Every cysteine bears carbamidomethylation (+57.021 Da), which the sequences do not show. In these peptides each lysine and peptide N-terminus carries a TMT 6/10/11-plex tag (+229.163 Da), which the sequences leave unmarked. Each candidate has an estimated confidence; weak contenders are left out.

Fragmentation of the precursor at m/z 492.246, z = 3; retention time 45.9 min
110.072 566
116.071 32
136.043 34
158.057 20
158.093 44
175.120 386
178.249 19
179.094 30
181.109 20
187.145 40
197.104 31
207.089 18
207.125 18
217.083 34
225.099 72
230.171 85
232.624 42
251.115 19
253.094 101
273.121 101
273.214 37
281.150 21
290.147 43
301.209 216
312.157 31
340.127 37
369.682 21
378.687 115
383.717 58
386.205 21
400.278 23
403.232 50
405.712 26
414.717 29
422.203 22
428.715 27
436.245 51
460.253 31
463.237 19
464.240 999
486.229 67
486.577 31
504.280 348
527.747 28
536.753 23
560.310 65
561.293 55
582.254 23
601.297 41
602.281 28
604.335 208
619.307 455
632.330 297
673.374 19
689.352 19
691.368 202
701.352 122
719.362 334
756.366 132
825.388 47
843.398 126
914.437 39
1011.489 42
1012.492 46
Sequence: AM(diox)PASHDTIDR
Estimated confidence: fairly high, 90%
Mods: dioxidation on M2; Formula: C57[13C]4H100N17[15N]O22S; Calculated monoisotopic mass: 1473.7085 Da; Share of listed intensity explained: 90%; Backbone bonds with an ion: 10 of 10; Protein: D-lactate dehydrogenase (cytochrome) (Dhaf_3228, B8G1J4); Taxon: Desulfitobacterium hafniense
Annotation:
m/z 175.120: y1
m/z 290.147: y2
m/z 403.232: y3
m/z 504.280: y4
m/z 619.307: y5
m/z 756.366: y6
m/z 378.687: y6^2+
m/z 843.398: y7
m/z 422.203: y7^2+
m/z 914.437: y8
m/z 1011.489: y9
m/z 301.209: b1
m/z 464.240: b2
m/z 561.293: b3
m/z 632.330: b4
m/z 719.362: b5
m/z 428.715: b6^2+
m/z 486.229: b7^2+
m/z 536.753: b8^2+
m/z 158.093: y1-NH3
m/z 273.121: y2-NH3
m/z 386.205: y3-NH3
m/z 601.297: y5-H2O
m/z 602.281: y5-NH3
m/z 369.682: y6-H2O^2+
m/z 825.388: y7-H2O
m/z 701.352: b5-H2O
m/z 527.747: b8-H2O^2+
m/z 273.214: a1
m/z 436.245: a2
m/z 604.335: a4
m/z 691.368: a5
m/z 197.104: int. SH-CO
m/z 207.089: int. SH-H2O
m/z 217.083: int. DT
m/z 225.099: int. SH
m/z 253.094: int. HD
m/z 340.127: int. SHD
m/z 110.072: immonium H
m/z 230.171: whole tag
m/z 1012.492: y9 iso1

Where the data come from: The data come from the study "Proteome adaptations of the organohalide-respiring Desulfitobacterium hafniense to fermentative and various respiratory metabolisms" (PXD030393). Sample from Desulfitobacterium hafniense DCB-2. Experimental condition: strain: DCB-2; material: cells; extract: OFF-Gel peptide fraction; fraction: 05. Enzyme used for proteolysis: trypsin. Setup: Orbitrap Fusion Lumos, HCD.